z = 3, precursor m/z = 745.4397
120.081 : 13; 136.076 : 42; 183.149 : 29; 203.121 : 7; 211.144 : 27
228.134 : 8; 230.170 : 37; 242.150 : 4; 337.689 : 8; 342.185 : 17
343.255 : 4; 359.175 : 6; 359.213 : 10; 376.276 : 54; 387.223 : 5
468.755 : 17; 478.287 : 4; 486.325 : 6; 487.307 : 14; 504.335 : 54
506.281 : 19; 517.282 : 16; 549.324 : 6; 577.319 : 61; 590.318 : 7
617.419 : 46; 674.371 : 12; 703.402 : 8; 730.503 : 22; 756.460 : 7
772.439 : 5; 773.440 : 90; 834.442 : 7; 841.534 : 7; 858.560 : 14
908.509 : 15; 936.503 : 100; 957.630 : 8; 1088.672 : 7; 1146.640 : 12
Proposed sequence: (+229.16)-EFAPVYPIMVQLLQK(+229.16)
Assignment confidence: 99%
PTMs: a TMT 6/10/11-plex tag on the N-terminus and a TMT 6/10/11-plex tag on K15 | Chemical formula: C101[13C]8H174N20[15N]2O25S | Monoisotopic mass: 2233.2950 Da | Share of listed intensity explained: 89% | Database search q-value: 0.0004 | Taxon: Homo sapiens | Residues the ladder does not order: P7-I8
Ions assigned:
120.081 : 13 [Imm-F]; 136.076 : 42 [Imm-Y]; 183.149 : 29 [int(PI-CO)]; 203.121 : 7 [unassigned]; 211.144 : 27 [int(PI)]
228.134 : 8 [int(VQ)]; 230.170 : 37 [cleaved tag]; 242.150 : 4 [int(QL)]; 337.689 : 8 [unassigned]; 342.185 : 17 [int(PIM)]
343.255 : 4 [unassigned]; 359.175 : 6 [int(MVQ)]; 359.213 : 10 [b1]; 376.276 : 54 [y1]; 387.223 : 5 [unassigned]
468.755 : 17 [unassigned]; 478.287 : 4 [a2]; 486.325 : 6 [y2-H2O]; 487.307 : 14 [y2-NH3]; 504.335 : 54 [y2]
506.281 : 19 [b2]; 517.282 : 16 [unassigned]; 549.324 : 6 [a3]; 577.319 : 61 [b3]; 590.318 : 7 [unassigned]
617.419 : 46 [y3]; 674.371 : 12 [b4]; 703.402 : 8 [unassigned]; 730.503 : 22 [y4]; 756.460 : 7 [unassigned]
772.439 : 5 [unassigned]; 773.440 : 90 [b5]; 834.442 : 7 [unassigned]; 841.534 : 7 [y5-NH3]; 858.560 : 14 [y5]
908.509 : 15 [a6]; 936.503 : 100 [b6]; 957.630 : 8 [y6]; 1088.672 : 7 [y7]; 1146.640 : 12 [b8]

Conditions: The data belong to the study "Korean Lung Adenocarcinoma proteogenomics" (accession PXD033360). Species sampled: Homo sapiens. Digestion protease: trypsin. Tandem mass spectra were obtained on Q Exactive by means of HCD fragmentation.